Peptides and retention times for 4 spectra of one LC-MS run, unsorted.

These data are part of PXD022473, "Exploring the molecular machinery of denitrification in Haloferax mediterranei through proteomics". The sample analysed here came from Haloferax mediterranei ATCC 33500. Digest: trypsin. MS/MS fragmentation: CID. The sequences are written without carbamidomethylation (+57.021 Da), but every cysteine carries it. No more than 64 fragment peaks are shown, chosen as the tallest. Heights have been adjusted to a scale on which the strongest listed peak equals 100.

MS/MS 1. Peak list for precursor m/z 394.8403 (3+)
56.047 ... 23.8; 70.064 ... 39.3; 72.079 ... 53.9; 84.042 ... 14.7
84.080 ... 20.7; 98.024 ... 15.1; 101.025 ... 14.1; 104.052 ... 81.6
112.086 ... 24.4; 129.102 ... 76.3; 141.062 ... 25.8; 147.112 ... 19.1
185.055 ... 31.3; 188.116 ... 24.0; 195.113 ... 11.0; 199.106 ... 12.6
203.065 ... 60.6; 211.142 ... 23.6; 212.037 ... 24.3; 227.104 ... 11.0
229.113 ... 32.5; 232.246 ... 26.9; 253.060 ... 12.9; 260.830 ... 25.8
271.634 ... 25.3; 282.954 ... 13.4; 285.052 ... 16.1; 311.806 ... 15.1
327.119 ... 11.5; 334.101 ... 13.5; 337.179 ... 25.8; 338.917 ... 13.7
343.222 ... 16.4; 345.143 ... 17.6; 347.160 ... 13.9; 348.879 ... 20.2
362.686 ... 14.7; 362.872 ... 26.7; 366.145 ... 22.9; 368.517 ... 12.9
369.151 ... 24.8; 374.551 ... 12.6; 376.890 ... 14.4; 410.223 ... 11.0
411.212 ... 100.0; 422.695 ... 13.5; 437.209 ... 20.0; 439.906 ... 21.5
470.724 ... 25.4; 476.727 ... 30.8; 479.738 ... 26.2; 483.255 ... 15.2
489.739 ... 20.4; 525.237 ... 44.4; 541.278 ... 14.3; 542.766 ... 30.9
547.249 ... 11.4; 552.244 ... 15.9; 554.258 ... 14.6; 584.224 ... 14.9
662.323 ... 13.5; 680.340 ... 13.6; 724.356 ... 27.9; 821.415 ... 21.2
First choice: DDMPEEYRK - good, 90%
Labelled peaks: 147.112 y_1, 724.356 y_5, 362.686 y_5(2+), 821.415 y_6, 411.212 y_6(2+), 476.727 y_7(2+), 129.102 y_1-H2O, 525.237 y_8-H2O(2+), 203.065 a_2, 334.101 a_3, 70.064 imm. P, 84.080 imm. K-NH3, 104.052 imm. M, 112.086 imm. R-NH3
Retention time: 20.0 min

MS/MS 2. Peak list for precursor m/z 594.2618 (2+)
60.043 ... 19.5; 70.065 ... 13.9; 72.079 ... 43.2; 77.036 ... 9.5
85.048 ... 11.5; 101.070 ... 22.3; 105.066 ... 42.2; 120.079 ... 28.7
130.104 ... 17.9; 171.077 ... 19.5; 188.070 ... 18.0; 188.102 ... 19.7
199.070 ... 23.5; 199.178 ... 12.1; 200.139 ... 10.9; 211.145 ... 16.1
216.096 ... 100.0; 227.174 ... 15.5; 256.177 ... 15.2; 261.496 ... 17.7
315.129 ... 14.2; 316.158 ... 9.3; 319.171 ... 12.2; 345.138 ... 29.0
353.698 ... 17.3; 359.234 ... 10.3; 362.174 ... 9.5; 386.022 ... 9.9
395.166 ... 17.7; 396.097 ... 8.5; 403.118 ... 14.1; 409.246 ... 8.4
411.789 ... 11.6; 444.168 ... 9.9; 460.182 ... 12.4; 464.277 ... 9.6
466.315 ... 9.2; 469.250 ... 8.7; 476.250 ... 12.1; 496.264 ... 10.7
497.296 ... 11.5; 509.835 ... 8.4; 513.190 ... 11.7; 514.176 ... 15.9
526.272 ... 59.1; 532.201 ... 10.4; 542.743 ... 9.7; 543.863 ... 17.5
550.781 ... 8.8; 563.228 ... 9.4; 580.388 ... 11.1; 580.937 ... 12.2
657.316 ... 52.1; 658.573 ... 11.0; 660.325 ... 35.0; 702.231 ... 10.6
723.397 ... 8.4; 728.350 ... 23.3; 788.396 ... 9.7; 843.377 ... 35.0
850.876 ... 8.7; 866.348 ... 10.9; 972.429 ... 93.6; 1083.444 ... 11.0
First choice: SQEDAMGFFR - firm, 99%
Labelled peaks: 469.250 y_3, 526.272 y_4, 657.316 y_5, 728.350 y_6, 843.377 y_7, 972.429 y_8, 216.096 b_2, 345.138 b_3, 866.348 b_8, 1083.444 y_9-NH3, 199.070 b_2-NH3, 513.190 b_5-H2O, 514.176 b_5-NH3, 702.231 b_7-NH3, 60.043 a_1, 188.102 a_2, 444.168 int. QEDA, 101.070 imm. Q, 120.079 imm. F
Retention time: 61.1 min

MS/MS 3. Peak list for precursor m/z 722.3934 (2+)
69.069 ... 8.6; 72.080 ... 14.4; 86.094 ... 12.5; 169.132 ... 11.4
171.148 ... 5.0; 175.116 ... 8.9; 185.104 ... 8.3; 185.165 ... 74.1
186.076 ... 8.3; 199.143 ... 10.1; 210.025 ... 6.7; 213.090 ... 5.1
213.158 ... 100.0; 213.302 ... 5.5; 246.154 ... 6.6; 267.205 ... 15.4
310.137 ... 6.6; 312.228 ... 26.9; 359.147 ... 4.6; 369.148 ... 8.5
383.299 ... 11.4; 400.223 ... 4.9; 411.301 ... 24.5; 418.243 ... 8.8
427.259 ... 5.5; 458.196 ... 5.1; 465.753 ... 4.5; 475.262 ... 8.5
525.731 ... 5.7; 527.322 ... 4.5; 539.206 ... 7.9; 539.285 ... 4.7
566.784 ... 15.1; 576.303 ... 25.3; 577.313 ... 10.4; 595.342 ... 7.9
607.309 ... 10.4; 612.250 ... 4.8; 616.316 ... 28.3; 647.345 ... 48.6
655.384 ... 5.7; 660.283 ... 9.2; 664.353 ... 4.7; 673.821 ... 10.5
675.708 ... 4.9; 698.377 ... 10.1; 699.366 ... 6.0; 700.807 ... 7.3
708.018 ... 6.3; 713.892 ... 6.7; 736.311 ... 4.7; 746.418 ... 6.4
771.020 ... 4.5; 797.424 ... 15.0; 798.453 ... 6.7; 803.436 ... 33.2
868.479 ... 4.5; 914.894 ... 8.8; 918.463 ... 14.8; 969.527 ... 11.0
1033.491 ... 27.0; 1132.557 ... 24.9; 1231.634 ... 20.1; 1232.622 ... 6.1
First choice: VIVVDDGVATGATAR - firm, 99%
Labelled peaks: 175.116 y_1, 246.154 y_2, 418.243 y_4, 475.262 y_5, 576.303 y_6, 647.345 y_7, 746.418 y_8, 803.436 y_9, 918.463 y_10, 1033.491 y_11, 1132.557 y_12, 566.784 y_12(2+), 1231.634 y_13, 616.316 y_13(2+), 213.158 b_2, 312.228 b_3, 411.301 b_4, 698.377 b_7, 868.479 b_9, 969.527 b_10, 400.223 y_4-H2O, 607.309 y_13-H2O(2+), 664.353 y_14-NH3(2+), 185.165 a_2, 383.299 a_4, 713.892 precursor-NH3(2+), 171.148 int. VV-CO, 199.143 int. VV, 72.080 imm. V, 86.094 imm. L/I
Retention time: 47.3 min

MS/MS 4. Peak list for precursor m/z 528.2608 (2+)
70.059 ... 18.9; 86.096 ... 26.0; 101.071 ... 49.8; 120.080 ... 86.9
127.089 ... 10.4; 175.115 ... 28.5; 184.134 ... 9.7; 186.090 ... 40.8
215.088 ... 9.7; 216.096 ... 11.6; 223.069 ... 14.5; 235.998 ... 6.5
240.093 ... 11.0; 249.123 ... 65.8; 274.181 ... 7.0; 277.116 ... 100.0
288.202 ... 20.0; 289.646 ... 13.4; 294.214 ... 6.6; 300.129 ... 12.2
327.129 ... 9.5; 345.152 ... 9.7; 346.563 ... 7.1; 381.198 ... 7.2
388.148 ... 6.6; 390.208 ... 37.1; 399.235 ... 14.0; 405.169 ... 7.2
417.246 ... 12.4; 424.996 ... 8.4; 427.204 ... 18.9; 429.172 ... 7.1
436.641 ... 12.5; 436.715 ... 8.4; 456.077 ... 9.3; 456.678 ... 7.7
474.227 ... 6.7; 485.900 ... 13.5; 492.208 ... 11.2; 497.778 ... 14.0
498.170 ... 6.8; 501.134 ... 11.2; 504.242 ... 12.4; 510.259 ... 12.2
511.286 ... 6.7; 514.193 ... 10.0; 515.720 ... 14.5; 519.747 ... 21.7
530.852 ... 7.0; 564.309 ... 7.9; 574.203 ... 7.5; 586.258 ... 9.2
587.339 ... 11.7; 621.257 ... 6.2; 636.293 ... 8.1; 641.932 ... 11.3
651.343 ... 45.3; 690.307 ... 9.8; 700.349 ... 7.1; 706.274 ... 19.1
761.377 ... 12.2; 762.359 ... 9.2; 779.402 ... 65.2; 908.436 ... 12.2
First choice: FEQSFEIR - firm, 99%
Labelled peaks: 288.202 y_2, 417.246 y_3, 564.309 y_4, 651.343 y_5, 779.402 y_6, 390.208 y_6(2+), 908.436 y_7, 277.116 b_2, 405.169 b_3, 492.208 b_4, 399.235 y_3-H2O, 381.198 y_6-H2O(2+), 388.148 b_3-NH3, 621.257 b_5-H2O, 249.123 a_2, 519.747 precursor-NH3(2+), 216.096 int. QS, 86.096 imm. L/I, 101.071 imm. Q, 120.080 imm. F
Retention time: 49.5 min